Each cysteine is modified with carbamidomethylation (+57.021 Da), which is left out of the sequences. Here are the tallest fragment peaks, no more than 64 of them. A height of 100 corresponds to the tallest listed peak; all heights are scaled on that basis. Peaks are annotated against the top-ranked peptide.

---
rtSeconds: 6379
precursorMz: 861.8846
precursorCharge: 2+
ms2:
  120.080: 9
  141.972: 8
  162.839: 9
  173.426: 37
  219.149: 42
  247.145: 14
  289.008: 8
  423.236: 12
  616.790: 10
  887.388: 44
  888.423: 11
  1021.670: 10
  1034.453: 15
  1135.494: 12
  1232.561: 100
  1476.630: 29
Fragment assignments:
1232.56  y10+
887.39  y7+
219.15  a2+
1476.63  y12+
1034.45  y8+
247.15  b2+
423.24  y3+
1135.49  y9+
616.79  y10++
120.08  imm(F)
Putative peptide: FVEDPTFGYEDFTR
Reliability: 90%
Mass error: -1.5 ppm; Share of listed intensity explained: 78%; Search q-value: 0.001; From protein: Sestrin-2 (SESN2, P58004); Location: 315-328; Taxon: Homo sapiens; Neutral mass: 1721.755 Da; Residues whose order the peaks leave open: F1-V2, E3-D4, G8-D11, F12-R14

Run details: Species sampled: Homo sapiens. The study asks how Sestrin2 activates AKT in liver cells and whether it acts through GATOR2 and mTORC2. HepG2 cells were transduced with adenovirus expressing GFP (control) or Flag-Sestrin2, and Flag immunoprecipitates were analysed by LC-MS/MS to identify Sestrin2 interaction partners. Sample details: strain: HepG2; material: cell lysate; extract: anti-Flag pull-down; time: 24 h after adenovirus. Digestion: trypsin. Tandem mass spectra were obtained on Orbitrap Fusion by means of HCD fragmentation.